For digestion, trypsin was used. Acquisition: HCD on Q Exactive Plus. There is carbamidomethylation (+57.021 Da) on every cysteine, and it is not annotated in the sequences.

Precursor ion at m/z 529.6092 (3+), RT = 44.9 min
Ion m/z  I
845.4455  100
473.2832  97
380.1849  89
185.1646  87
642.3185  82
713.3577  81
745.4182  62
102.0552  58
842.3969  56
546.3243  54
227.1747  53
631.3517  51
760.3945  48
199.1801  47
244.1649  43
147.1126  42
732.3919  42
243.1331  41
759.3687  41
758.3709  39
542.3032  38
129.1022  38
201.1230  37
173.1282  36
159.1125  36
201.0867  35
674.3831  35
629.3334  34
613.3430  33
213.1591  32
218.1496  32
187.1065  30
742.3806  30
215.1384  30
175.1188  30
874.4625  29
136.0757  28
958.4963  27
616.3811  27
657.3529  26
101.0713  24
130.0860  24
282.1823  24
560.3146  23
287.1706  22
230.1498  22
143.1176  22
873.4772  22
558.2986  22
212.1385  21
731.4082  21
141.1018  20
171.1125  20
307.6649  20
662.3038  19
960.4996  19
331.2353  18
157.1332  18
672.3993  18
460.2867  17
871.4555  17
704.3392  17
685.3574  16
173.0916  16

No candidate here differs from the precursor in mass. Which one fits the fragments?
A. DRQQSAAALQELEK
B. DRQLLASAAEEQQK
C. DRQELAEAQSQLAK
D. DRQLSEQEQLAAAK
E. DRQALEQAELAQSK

C = DRQELAEAQSQLAK. The matched b and y ions number 1 for A, 1 for B, 11 for C, 2 for D and 4 for E.

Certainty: firm
Annotation:
* 642.3185 = b5
* 713.3577 = b6
* 745.4182 = y7
* 102.0552 = imm E
* 842.3969 = b7
* 546.3243 = y5
* 147.1126 = y1
* 129.1022 = y1-H2O
* 201.1230 = y2-NH3
* 674.3831 = y6
* 218.1496 = y2
* 874.4625 = y8
* 657.3529 = y6-NH3
* 101.0713 = imm Q
* 130.0860 = y1-NH3
* 230.1498 = y4++
* 331.2353 = y3
* 685.3574 = a6